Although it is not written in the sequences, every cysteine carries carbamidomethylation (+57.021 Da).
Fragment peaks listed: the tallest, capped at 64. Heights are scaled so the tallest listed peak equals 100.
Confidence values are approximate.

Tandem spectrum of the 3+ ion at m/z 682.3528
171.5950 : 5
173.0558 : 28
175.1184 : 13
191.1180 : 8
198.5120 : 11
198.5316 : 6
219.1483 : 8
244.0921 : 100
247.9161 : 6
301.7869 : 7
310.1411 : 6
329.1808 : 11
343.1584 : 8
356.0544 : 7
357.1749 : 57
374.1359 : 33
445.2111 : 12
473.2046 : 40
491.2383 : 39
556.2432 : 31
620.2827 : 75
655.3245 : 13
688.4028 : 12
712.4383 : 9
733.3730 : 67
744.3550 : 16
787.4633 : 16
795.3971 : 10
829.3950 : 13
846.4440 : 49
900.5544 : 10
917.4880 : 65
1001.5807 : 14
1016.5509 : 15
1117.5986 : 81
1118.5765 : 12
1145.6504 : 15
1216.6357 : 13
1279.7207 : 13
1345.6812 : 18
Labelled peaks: 175.1184 (y1 +R); 491.2383 (y4 +NAM); 620.2827 (y5 +E); 733.3730 (y6 +L); 846.4440 (y7 +L); 917.4880 (y8 +A); 1016.5509 (y9 +V); 1117.5986 (y10 +T); 795.3971 (y14^2+); 173.0558 (b2 +N(deam)G); 244.0921 (b3 +A); 357.1749 (b4 +I); 329.1808 (a4); 374.1359 (int. PM(ox)E); 473.2046 (int. VPM(ox)E)
Top hit: N(deam)GAIVPM(ox)EVTVALLENAMR [95%]
Monoisotopic mass: 2044.0333 Da | Cleavages seen: 12 of 18 | Protein match: Uridylate kinase (SMACR_00632, A0A8S8ZXP7) | Precursor neutral mass: 2044.037 Da | Order not fixed by the main ion series: N1-G2, P6-V9, N16-M18

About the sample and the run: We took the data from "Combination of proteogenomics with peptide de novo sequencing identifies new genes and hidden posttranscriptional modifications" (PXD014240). The sample was prepared from Sordaria macrospora. Conditions of this sample: strain: R19027 (wild type); genotype: wild type; genome: PRJNA391581; material: mycelium; time: 7 days; medium: BMM liquid medium; method: trypsin digestion, pH 8. Cleaved with trypsin.